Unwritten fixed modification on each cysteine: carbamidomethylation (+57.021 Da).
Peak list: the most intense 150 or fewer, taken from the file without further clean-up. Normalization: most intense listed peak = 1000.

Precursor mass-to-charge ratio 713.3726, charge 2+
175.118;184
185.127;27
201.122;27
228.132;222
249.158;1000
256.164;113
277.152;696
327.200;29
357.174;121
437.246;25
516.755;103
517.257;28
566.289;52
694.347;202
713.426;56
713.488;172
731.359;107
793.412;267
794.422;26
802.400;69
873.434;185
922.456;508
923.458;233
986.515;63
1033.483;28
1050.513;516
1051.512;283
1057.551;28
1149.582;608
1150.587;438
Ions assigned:
175.118 y1
228.132 int(VQ)
249.158 a2
277.152 b2
357.174 int(VQE)
437.246 y3
516.755 y8-H2O++
517.257 y8-H2O++ isotope
566.289 y4
694.347 y5
793.412 y6
794.422 y6 isotope
922.456 y7
923.458 y7 isotope
1033.483 y8-NH3
1050.513 y8
1051.512 y8 isotope
1149.582 y9
1150.587 y9 isotope
Proposed sequence: YIVQEVQEVYR (prob. 99%)
Elemental formula: C65H100N16O20
Share of listed intensity explained: 86%
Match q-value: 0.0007
Measured neutral mass: 1424.731 Da
Order not fixed by the main ion series: Y1-I2, V9-Y10

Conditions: Cleaved with trypsin. Recorded on Q Exactive.